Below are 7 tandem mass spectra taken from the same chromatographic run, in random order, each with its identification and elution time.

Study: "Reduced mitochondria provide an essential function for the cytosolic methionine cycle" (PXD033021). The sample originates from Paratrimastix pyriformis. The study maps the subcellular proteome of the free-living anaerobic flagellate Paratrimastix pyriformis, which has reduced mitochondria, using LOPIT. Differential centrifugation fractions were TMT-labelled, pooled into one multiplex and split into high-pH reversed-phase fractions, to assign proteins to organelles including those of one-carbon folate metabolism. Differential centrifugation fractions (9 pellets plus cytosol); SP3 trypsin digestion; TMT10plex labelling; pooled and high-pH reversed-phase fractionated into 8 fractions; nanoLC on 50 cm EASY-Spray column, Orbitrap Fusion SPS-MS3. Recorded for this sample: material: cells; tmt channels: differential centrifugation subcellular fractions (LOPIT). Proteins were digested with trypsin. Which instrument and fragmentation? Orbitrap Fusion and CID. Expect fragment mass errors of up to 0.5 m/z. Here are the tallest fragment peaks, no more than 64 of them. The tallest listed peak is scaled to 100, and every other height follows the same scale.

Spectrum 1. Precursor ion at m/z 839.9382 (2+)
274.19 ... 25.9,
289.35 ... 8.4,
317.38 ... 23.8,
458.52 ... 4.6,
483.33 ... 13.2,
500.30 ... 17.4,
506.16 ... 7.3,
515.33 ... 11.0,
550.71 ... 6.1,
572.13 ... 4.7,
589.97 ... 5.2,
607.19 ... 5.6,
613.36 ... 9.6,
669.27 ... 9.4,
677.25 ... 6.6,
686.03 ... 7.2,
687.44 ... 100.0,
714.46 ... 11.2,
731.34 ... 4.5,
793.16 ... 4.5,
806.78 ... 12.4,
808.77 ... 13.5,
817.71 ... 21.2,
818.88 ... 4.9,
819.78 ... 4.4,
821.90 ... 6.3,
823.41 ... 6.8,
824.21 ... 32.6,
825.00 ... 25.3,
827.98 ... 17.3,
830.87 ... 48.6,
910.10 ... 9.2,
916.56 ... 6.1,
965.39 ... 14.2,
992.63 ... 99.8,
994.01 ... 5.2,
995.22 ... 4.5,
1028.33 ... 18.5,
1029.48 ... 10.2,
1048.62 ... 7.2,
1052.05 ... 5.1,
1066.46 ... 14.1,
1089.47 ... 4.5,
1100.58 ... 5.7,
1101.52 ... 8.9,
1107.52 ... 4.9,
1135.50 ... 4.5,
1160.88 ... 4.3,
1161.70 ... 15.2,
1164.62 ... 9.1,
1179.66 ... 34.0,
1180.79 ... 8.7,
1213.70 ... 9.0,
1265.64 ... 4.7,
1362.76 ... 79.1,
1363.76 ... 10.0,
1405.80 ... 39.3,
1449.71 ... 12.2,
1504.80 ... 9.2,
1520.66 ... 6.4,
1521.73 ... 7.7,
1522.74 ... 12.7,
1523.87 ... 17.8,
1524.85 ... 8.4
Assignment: (tmt)-SPTGDFMTLPEVR
Confidence in the match: 99%
Peak identities:
274.19 ... 25.9 y2,
289.35 ... 8.4 a1,
317.38 ... 23.8 b1,
458.52 ... 4.6 none,
483.33 ... 13.2 y4-NH3,
500.30 ... 17.4 y4,
506.16 ... 7.3 none,
515.33 ... 11.0 b3,
550.71 ... 6.1 none,
572.13 ... 4.7 none,
589.97 ... 5.2 none,
607.19 ... 5.6 none,
613.36 ... 9.6 y5,
669.27 ... 9.4 b5-H2O,
677.25 ... 6.6 none,
686.03 ... 7.2 none,
687.44 ... 100.0 b5,
714.46 ... 11.2 y6,
731.34 ... 4.5 none,
793.16 ... 4.5 none,
806.78 ... 12.4 none,
808.77 ... 13.5 none,
817.71 ... 21.2 none,
818.88 ... 4.9 none,
819.78 ... 4.4 none,
821.90 ... 6.3 none,
823.41 ... 6.8 none,
824.21 ... 32.6 none,
825.00 ... 25.3 none,
827.98 ... 17.3 none,
830.87 ... 48.6 precursor-H2O 2+,
910.10 ... 9.2 none,
916.56 ... 6.1 none,
965.39 ... 14.2 b7,
992.63 ... 99.8 y8,
994.01 ... 5.2 none,
995.22 ... 4.5 none,
1028.33 ... 18.5 none,
1029.48 ... 10.2 none,
1048.62 ... 7.2 b8-H2O,
1052.05 ... 5.1 none,
1066.46 ... 14.1 b8,
1089.47 ... 4.5 y9-H2O,
1100.58 ... 5.7 none,
1101.52 ... 8.9 none,
1107.52 ... 4.9 y9,
1135.50 ... 4.5 none,
1160.88 ... 4.3 none,
1161.70 ... 15.2 b9-H2O,
1164.62 ... 9.1 y10,
1179.66 ... 34.0 b9,
1180.79 ... 8.7 b9 isotope,
1213.70 ... 9.0 none,
1265.64 ... 4.7 y11,
1362.76 ... 79.1 y12,
1363.76 ... 10.0 y12 isotope,
1405.80 ... 39.3 b11,
1449.71 ... 12.2 none,
1504.80 ... 9.2 b12,
1520.66 ... 6.4 none,
1521.73 ... 7.7 none,
1522.74 ... 12.7 none,
1523.87 ... 17.8 none,
1524.85 ... 8.4 none
Recorded at 113.5 min

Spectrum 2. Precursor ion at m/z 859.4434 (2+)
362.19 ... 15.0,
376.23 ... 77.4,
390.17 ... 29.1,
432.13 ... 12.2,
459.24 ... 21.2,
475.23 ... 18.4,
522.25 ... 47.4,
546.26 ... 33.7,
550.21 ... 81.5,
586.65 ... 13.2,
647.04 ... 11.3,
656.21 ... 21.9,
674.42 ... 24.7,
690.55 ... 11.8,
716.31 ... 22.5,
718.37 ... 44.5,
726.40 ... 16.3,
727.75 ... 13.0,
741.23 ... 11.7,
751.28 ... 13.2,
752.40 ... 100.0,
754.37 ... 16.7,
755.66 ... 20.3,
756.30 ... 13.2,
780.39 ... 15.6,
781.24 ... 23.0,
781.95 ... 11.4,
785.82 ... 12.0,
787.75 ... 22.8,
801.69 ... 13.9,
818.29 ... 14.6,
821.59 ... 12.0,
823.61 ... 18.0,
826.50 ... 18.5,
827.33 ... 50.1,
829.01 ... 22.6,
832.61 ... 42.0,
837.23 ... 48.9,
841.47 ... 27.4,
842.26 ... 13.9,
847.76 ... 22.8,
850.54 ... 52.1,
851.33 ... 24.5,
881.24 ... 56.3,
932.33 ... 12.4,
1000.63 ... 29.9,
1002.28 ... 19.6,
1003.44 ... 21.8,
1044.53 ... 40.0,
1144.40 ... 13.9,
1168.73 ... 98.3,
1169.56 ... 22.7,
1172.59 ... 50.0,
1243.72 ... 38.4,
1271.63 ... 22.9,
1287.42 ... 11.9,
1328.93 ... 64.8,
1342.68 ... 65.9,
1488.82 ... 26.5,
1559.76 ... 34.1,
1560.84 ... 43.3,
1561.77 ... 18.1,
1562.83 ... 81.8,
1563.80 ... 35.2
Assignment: (tmt)-C(cam)C(cam)PAYYQAVK(tmt)
Confidence in the match: 99%
Peak identities:
362.19 ... 15.0 a1,
376.23 ... 77.4 y1,
390.17 ... 29.1 b1,
432.13 ... 12.2 none,
459.24 ... 21.2 none,
475.23 ... 18.4 y2,
522.25 ... 47.4 a2,
546.26 ... 33.7 y3,
550.21 ... 81.5 b2,
586.65 ... 13.2 none,
647.04 ... 11.3 none,
656.21 ... 21.9 none,
674.42 ... 24.7 y4,
690.55 ... 11.8 none,
716.31 ... 22.5 none,
718.37 ... 44.5 b4,
726.40 ... 16.3 none,
727.75 ... 13.0 none,
741.23 ... 11.7 none,
751.28 ... 13.2 none,
752.40 ... 100.0 none,
754.37 ... 16.7 none,
755.66 ... 20.3 none,
756.30 ... 13.2 none,
780.39 ... 15.6 none,
781.24 ... 23.0 none,
781.95 ... 11.4 none,
785.82 ... 12.0 none,
787.75 ... 22.8 none,
801.69 ... 13.9 none,
818.29 ... 14.6 none,
821.59 ... 12.0 none,
823.61 ... 18.0 none,
826.50 ... 18.5 none,
827.33 ... 50.1 none,
829.01 ... 22.6 none,
832.61 ... 42.0 none,
837.23 ... 48.9 y5,
841.47 ... 27.4 none,
842.26 ... 13.9 none,
847.76 ... 22.8 none,
850.54 ... 52.1 precursor-H2O 2+,
851.33 ... 24.5 none,
881.24 ... 56.3 b5,
932.33 ... 12.4 none,
1000.63 ... 29.9 y6,
1002.28 ... 19.6 none,
1003.44 ... 21.8 none,
1044.53 ... 40.0 b6,
1144.40 ... 13.9 none,
1168.73 ... 98.3 y8,
1169.56 ... 22.7 y8 isotope,
1172.59 ... 50.0 b7,
1243.72 ... 38.4 b8,
1271.63 ... 22.9 none,
1287.42 ... 11.9 none,
1328.93 ... 64.8 y9,
1342.68 ... 65.9 b9,
1488.82 ... 26.5 none,
1559.76 ... 34.1 none,
1560.84 ... 43.3 none,
1561.77 ... 18.1 none,
1562.83 ... 81.8 none,
1563.80 ... 35.2 none
Recorded at 77.0 min

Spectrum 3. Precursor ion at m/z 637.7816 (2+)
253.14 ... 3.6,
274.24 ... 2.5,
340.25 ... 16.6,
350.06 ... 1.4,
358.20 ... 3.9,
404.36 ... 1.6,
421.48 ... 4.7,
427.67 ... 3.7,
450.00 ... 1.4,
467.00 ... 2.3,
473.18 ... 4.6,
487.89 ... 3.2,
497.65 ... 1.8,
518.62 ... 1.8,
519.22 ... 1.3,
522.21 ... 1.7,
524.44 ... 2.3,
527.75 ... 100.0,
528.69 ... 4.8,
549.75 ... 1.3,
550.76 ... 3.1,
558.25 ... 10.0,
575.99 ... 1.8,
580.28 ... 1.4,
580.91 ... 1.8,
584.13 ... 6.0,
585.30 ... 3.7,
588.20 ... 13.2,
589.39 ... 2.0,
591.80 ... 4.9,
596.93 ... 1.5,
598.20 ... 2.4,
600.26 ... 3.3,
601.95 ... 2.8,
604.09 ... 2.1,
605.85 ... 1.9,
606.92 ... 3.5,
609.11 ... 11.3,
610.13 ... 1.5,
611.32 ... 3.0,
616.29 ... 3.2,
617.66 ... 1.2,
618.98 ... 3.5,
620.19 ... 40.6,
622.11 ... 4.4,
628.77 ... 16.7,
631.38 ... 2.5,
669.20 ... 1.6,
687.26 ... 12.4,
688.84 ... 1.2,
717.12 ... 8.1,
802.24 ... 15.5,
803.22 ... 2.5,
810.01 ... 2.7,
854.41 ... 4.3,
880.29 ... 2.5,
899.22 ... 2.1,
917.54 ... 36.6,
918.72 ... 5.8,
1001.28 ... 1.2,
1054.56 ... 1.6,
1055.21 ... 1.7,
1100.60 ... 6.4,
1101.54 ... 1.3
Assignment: GYHDDEHFVR
Confidence in the match: 99%
Peak identities:
253.14 ... 3.6 none,
274.24 ... 2.5 y2,
340.25 ... 16.6 b3-H2O,
350.06 ... 1.4 none,
358.20 ... 3.9 b3,
404.36 ... 1.6 none,
421.48 ... 4.7 none,
427.67 ... 3.7 none,
450.00 ... 1.4 none,
467.00 ... 2.3 none,
473.18 ... 4.6 b4,
487.89 ... 3.2 none,
497.65 ... 1.8 none,
518.62 ... 1.8 none,
519.22 ... 1.3 none,
522.21 ... 1.7 none,
524.44 ... 2.3 none,
527.75 ... 100.0 y8 2+,
528.69 ... 4.8 none,
549.75 ... 1.3 none,
550.76 ... 3.1 none,
558.25 ... 10.0 y4,
575.99 ... 1.8 none,
580.28 ... 1.4 none,
580.91 ... 1.8 none,
584.13 ... 6.0 none,
585.30 ... 3.7 none,
588.20 ... 13.2 b5,
589.39 ... 2.0 b5 isotope,
591.80 ... 4.9 none,
596.93 ... 1.5 none,
598.20 ... 2.4 none,
600.26 ... 3.3 none,
601.95 ... 2.8 none,
604.09 ... 2.1 none,
605.85 ... 1.9 none,
606.92 ... 3.5 none,
609.11 ... 11.3 y9 2+,
610.13 ... 1.5 none,
611.32 ... 3.0 none,
616.29 ... 3.2 none,
617.66 ... 1.2 none,
618.98 ... 3.5 none,
620.19 ... 40.6 none,
622.11 ... 4.4 none,
628.77 ... 16.7 precursor-H2O 2+,
631.38 ... 2.5 none,
669.20 ... 1.6 none,
687.26 ... 12.4 y5,
688.84 ... 1.2 none,
717.12 ... 8.1 b6,
802.24 ... 15.5 y6,
803.22 ... 2.5 y6 isotope,
810.01 ... 2.7 none,
854.41 ... 4.3 b7,
880.29 ... 2.5 none,
899.22 ... 2.1 none,
917.54 ... 36.6 y7,
918.72 ... 5.8 y7 isotope,
1001.28 ... 1.2 none,
1054.56 ... 1.6 none,
1055.21 ... 1.7 none,
1100.60 ... 6.4 b9,
1101.54 ... 1.3 b9 isotope
Recorded at 31.0 min

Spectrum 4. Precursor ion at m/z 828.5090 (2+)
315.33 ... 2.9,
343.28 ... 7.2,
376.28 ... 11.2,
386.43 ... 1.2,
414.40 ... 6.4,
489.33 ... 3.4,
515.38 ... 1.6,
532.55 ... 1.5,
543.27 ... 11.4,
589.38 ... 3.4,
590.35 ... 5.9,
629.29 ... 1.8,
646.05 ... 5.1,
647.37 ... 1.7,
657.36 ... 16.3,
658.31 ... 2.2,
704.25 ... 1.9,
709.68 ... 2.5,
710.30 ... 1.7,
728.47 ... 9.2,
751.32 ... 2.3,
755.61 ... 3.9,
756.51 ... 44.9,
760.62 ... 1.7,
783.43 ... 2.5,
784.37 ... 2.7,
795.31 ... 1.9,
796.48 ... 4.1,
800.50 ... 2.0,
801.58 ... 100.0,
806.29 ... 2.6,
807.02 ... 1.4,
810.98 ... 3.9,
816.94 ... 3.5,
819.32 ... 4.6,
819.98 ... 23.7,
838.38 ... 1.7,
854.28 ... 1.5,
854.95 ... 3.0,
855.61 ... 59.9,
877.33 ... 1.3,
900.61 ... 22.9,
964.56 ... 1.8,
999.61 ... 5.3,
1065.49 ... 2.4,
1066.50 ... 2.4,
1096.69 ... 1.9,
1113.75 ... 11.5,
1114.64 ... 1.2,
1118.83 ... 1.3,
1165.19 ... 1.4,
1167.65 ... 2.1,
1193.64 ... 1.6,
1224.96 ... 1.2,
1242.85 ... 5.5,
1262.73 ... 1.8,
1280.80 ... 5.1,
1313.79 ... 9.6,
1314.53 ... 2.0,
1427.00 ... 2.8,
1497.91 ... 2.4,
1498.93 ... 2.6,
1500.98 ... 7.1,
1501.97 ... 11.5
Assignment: (tmt)-LAENVVPNTLK(tmt)
Confidence in the match: 99%
Peak identities:
315.33 ... 2.9 a1,
343.28 ... 7.2 b1,
376.28 ... 11.2 y1,
386.43 ... 1.2 none,
414.40 ... 6.4 b2,
489.33 ... 3.4 y2,
515.38 ... 1.6 a3,
532.55 ... 1.5 none,
543.27 ... 11.4 b3,
589.38 ... 3.4 none,
590.35 ... 5.9 y3,
629.29 ... 1.8 none,
646.05 ... 5.1 none,
647.37 ... 1.7 none,
657.36 ... 16.3 b4,
658.31 ... 2.2 b4 isotope,
704.25 ... 1.9 none,
709.68 ... 2.5 none,
710.30 ... 1.7 none,
728.47 ... 9.2 a5,
751.32 ... 2.3 none,
755.61 ... 3.9 none,
756.51 ... 44.9 b5,
760.62 ... 1.7 none,
783.43 ... 2.5 none,
784.37 ... 2.7 none,
795.31 ... 1.9 none,
796.48 ... 4.1 none,
800.50 ... 2.0 none,
801.58 ... 100.0 y5,
806.29 ... 2.6 none,
807.02 ... 1.4 none,
810.98 ... 3.9 none,
816.94 ... 3.5 none,
819.32 ... 4.6 none,
819.98 ... 23.7 none,
838.38 ... 1.7 none,
854.28 ... 1.5 none,
854.95 ... 3.0 none,
855.61 ... 59.9 b6,
877.33 ... 1.3 none,
900.61 ... 22.9 y6,
964.56 ... 1.8 none,
999.61 ... 5.3 y7,
1065.49 ... 2.4 none,
1066.50 ... 2.4 none,
1096.69 ... 1.9 none,
1113.75 ... 11.5 y8,
1114.64 ... 1.2 y8 isotope,
1118.83 ... 1.3 none,
1165.19 ... 1.4 none,
1167.65 ... 2.1 b9,
1193.64 ... 1.6 none,
1224.96 ... 1.2 none,
1242.85 ... 5.5 y9,
1262.73 ... 1.8 b10-H2O,
1280.80 ... 5.1 b10,
1313.79 ... 9.6 y10,
1314.53 ... 2.0 none,
1427.00 ... 2.8 none,
1497.91 ... 2.4 none,
1498.93 ... 2.6 none,
1500.98 ... 7.1 none,
1501.97 ... 11.5 none
Recorded at 102.3 min

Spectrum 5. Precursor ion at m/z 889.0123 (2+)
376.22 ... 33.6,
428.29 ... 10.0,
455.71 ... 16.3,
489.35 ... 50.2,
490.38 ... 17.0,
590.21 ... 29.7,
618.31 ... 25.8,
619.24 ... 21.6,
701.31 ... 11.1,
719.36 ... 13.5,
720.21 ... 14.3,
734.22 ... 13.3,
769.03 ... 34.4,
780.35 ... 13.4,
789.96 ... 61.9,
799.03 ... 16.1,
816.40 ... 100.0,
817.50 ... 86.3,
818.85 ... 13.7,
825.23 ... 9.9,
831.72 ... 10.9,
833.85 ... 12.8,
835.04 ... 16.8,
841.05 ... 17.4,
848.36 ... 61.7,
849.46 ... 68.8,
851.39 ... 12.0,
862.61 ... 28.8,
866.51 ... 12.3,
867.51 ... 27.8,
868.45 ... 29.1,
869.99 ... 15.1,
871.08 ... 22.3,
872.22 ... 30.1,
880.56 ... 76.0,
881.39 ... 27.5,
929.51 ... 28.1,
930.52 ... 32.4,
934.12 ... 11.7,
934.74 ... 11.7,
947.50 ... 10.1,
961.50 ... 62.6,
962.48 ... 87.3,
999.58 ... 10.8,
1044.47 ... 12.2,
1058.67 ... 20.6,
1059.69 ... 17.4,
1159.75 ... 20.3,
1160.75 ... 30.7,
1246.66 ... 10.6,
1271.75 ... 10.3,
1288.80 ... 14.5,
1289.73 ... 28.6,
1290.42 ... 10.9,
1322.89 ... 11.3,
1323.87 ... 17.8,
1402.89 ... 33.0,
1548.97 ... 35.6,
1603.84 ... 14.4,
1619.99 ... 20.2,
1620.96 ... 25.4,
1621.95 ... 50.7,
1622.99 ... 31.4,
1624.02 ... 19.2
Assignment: (tmt)-PQYTELPTELK(tmt)
Confidence in the match: 99%
Peak identities:
376.22 ... 33.6 y1,
428.29 ... 10.0 none,
455.71 ... 16.3 none,
489.35 ... 50.2 y2,
490.38 ... 17.0 y2 isotope,
590.21 ... 29.7 a3,
618.31 ... 25.8 b3 or y3,
619.24 ... 21.6 none,
701.31 ... 11.1 b4-H2O,
719.36 ... 13.5 b4 or y4,
720.21 ... 14.3 none,
734.22 ... 13.3 none,
769.03 ... 34.4 none,
780.35 ... 13.4 none,
789.96 ... 61.9 none,
799.03 ... 16.1 none,
816.40 ... 100.0 y5,
817.50 ... 86.3 none,
818.85 ... 13.7 none,
825.23 ... 9.9 none,
831.72 ... 10.9 none,
833.85 ... 12.8 none,
835.04 ... 16.8 none,
841.05 ... 17.4 none,
848.36 ... 61.7 b5,
849.46 ... 68.8 none,
851.39 ... 12.0 none,
862.61 ... 28.8 none,
866.51 ... 12.3 none,
867.51 ... 27.8 none,
868.45 ... 29.1 none,
869.99 ... 15.1 none,
871.08 ... 22.3 none,
872.22 ... 30.1 none,
880.56 ... 76.0 none,
881.39 ... 27.5 none,
929.51 ... 28.1 y6,
930.52 ... 32.4 none,
934.12 ... 11.7 none,
934.74 ... 11.7 none,
947.50 ... 10.1 none,
961.50 ... 62.6 b6,
962.48 ... 87.3 none,
999.58 ... 10.8 none,
1044.47 ... 12.2 none,
1058.67 ... 20.6 y7,
1059.69 ... 17.4 y7 isotope,
1159.75 ... 20.3 none,
1160.75 ... 30.7 none,
1246.66 ... 10.6 none,
1271.75 ... 10.3 none,
1288.80 ... 14.5 none,
1289.73 ... 28.6 none,
1290.42 ... 10.9 none,
1322.89 ... 11.3 none,
1323.87 ... 17.8 none,
1402.89 ... 33.0 none,
1548.97 ... 35.6 none,
1603.84 ... 14.4 none,
1619.99 ... 20.2 none,
1620.96 ... 25.4 none,
1621.95 ... 50.7 none,
1622.99 ... 31.4 none,
1624.02 ... 19.2 none
Recorded at 104.9 min

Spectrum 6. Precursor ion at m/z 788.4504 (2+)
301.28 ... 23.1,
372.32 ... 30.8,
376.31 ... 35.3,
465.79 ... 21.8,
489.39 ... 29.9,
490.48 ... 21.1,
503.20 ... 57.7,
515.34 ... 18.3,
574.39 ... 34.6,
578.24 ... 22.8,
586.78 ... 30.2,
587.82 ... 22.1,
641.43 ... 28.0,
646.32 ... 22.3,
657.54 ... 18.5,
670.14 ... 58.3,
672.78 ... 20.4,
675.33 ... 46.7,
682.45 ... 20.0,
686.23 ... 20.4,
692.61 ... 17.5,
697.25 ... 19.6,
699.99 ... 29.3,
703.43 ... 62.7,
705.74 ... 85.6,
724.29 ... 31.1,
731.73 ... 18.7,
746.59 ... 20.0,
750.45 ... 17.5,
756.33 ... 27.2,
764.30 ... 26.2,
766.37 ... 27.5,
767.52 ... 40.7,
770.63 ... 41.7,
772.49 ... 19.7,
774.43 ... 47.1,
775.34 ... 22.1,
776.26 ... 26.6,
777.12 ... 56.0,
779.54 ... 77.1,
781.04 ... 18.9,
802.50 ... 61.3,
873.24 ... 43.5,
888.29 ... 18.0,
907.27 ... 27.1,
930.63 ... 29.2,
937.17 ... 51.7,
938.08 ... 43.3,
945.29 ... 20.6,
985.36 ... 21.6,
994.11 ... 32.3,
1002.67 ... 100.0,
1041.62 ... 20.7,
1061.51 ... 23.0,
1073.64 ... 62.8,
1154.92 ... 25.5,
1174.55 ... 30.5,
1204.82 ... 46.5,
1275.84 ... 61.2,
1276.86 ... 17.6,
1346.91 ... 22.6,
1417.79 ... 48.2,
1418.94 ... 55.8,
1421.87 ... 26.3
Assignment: (tmt)-AAMATVVGMLGGLR
Confidence in the match: 99%
Peak identities:
301.28 ... 23.1 b1,
372.32 ... 30.8 b2,
376.31 ... 35.3 none,
465.79 ... 21.8 none,
489.39 ... 29.9 none,
490.48 ... 21.1 none,
503.20 ... 57.7 b3,
515.34 ... 18.3 y5,
574.39 ... 34.6 b4,
578.24 ... 22.8 none,
586.78 ... 30.2 none,
587.82 ... 22.1 none,
641.43 ... 28.0 none,
646.32 ... 22.3 y6,
657.54 ... 18.5 b5-H2O,
670.14 ... 58.3 none,
672.78 ... 20.4 none,
675.33 ... 46.7 b5,
682.45 ... 20.0 none,
686.23 ... 20.4 none,
692.61 ... 17.5 none,
697.25 ... 19.6 none,
699.99 ... 29.3 none,
703.43 ... 62.7 y7,
705.74 ... 85.6 none,
724.29 ... 31.1 none,
731.73 ... 18.7 none,
746.59 ... 20.0 none,
750.45 ... 17.5 none,
756.33 ... 27.2 none,
764.30 ... 26.2 none,
766.37 ... 27.5 none,
767.52 ... 40.7 none,
770.63 ... 41.7 none,
772.49 ... 19.7 none,
774.43 ... 47.1 b6,
775.34 ... 22.1 b6 isotope,
776.26 ... 26.6 none,
777.12 ... 56.0 none,
779.54 ... 77.1 precursor-H2O 2+,
781.04 ... 18.9 none,
802.50 ... 61.3 y8,
873.24 ... 43.5 none,
888.29 ... 18.0 none,
907.27 ... 27.1 none,
930.63 ... 29.2 b8,
937.17 ... 51.7 none,
938.08 ... 43.3 none,
945.29 ... 20.6 none,
985.36 ... 21.6 none,
994.11 ... 32.3 none,
1002.67 ... 100.0 y10,
1041.62 ... 20.7 none,
1061.51 ... 23.0 b9,
1073.64 ... 62.8 y11,
1154.92 ... 25.5 none,
1174.55 ... 30.5 b10,
1204.82 ... 46.5 y12,
1275.84 ... 61.2 y13,
1276.86 ... 17.6 y13 isotope,
1346.91 ... 22.6 none,
1417.79 ... 48.2 none,
1418.94 ... 55.8 none,
1421.87 ... 26.3 none
Recorded at 142.5 min

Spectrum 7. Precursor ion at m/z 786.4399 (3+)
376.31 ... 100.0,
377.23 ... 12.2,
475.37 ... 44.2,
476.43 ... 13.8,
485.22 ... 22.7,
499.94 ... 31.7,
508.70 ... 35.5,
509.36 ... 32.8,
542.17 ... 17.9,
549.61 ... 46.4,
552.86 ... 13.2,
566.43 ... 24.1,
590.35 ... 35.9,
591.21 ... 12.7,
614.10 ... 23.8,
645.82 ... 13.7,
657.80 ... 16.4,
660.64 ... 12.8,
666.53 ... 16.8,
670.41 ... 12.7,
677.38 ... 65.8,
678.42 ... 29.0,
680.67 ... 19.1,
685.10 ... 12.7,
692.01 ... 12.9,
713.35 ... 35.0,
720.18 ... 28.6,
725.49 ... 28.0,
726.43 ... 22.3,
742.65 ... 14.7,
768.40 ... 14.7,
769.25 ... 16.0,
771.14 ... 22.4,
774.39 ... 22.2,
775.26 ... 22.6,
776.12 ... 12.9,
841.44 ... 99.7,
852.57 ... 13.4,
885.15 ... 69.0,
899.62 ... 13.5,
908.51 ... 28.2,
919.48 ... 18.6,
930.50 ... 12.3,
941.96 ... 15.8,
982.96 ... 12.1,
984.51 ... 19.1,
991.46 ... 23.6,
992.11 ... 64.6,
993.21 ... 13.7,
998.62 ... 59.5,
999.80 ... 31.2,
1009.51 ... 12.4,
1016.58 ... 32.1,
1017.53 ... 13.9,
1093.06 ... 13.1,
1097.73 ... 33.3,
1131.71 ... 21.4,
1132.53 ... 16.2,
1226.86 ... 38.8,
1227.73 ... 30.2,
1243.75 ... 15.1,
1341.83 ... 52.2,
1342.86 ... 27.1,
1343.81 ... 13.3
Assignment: (tmt)-QLLEWVVEDPELSDVK(tmt)
Confidence in the match: 99%
Peak identities:
376.31 ... 100.0 y1,
377.23 ... 12.2 y1 isotope,
475.37 ... 44.2 y2,
476.43 ... 13.8 y2 isotope,
485.22 ... 22.7 none,
499.94 ... 31.7 none,
508.70 ... 35.5 none,
509.36 ... 32.8 none,
542.17 ... 17.9 none,
549.61 ... 46.4 none,
552.86 ... 13.2 none,
566.43 ... 24.1 b3-H2O or y8 2+,
590.35 ... 35.9 y3,
591.21 ... 12.7 y3 isotope,
614.10 ... 23.8 b8 2+,
645.82 ... 13.7 none,
657.80 ... 16.4 none,
660.64 ... 12.8 none,
666.53 ... 16.8 none,
670.41 ... 12.7 none,
677.38 ... 65.8 y4,
678.42 ... 29.0 y4 isotope,
680.67 ... 19.1 y10 2+,
685.10 ... 12.7 none,
692.01 ... 12.9 none,
713.35 ... 35.0 b4,
720.18 ... 28.6 b10 2+,
725.49 ... 28.0 none,
726.43 ... 22.3 none,
742.65 ... 14.7 none,
768.40 ... 14.7 none,
769.25 ... 16.0 none,
771.14 ... 22.4 none,
774.39 ... 22.2 none,
775.26 ... 22.6 none,
776.12 ... 12.9 none,
841.44 ... 99.7 b12 2+,
852.57 ... 13.4 none,
885.15 ... 69.0 none,
899.62 ... 13.5 b5,
908.51 ... 28.2 none,
919.48 ... 18.6 y6,
930.50 ... 12.3 none,
941.96 ... 15.8 b14 2+,
982.96 ... 12.1 none,
984.51 ... 19.1 none,
991.46 ... 23.6 none,
992.11 ... 64.6 none,
993.21 ... 13.7 none,
998.62 ... 59.5 b6,
999.80 ... 31.2 b6 isotope,
1009.51 ... 12.4 none,
1016.58 ... 32.1 y7,
1017.53 ... 13.9 y7 isotope,
1093.06 ... 13.1 none,
1097.73 ... 33.3 b7,
1131.71 ... 21.4 y8,
1132.53 ... 16.2 y8 isotope,
1226.86 ... 38.8 b8,
1227.73 ... 30.2 b8 isotope,
1243.75 ... 15.1 none,
1341.83 ... 52.2 b9,
1342.86 ... 27.1 b9 isotope,
1343.81 ... 13.3 none
Recorded at 154.9 min